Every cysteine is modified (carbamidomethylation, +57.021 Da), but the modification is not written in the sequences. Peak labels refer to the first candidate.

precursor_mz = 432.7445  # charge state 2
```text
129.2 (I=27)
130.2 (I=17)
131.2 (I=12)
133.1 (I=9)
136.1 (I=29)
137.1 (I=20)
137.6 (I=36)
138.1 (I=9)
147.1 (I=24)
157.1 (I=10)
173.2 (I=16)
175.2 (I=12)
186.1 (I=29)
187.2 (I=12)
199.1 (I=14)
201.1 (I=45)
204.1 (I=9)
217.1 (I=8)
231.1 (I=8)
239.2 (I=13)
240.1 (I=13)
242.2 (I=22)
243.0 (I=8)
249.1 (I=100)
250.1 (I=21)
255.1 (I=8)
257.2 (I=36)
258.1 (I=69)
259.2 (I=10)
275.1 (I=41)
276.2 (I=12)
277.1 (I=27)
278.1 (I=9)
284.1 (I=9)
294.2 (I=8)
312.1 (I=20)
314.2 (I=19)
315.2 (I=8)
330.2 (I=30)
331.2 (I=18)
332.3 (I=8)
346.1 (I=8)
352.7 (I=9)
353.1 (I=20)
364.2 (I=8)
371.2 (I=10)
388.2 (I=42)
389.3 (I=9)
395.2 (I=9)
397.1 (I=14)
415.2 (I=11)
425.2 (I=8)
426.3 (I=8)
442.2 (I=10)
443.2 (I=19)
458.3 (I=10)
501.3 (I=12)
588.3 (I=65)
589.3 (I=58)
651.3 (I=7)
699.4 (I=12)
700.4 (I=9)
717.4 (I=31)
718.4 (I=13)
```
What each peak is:
147.1 → y1
275.1 → y2
388.2 → y3
501.3 → y4
588.3 → y5
717.4 → y6
277.1 → b2
364.2 → b3
257.2 → y2-H2O
258.1 → y2-NH3
371.2 → y3-NH3
699.4 → y6-H2O
346.1 → b3-H2O
249.1 → a2
389.3 → y3+i
ID: FESLLQK
Match confidence: 0.99
PTMs: none | Monoisotopic mass: 863.4753 Da | Precursor mass error: -0.9 ppm | Share of listed intensity explained: 39% | Bond coverage: 6 of 6 | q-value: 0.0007

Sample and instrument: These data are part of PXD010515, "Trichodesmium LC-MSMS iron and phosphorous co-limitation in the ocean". Sample species: Trichodesmium erythraeum IMS101. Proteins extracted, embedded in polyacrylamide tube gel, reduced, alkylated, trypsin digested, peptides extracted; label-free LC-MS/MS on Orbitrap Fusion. Sample conditions: strain: IMS101. Enzyme: trypsin. MS instrument: Orbitrap Fusion. The fragment scans are low resolution (about ±0.5 m/z).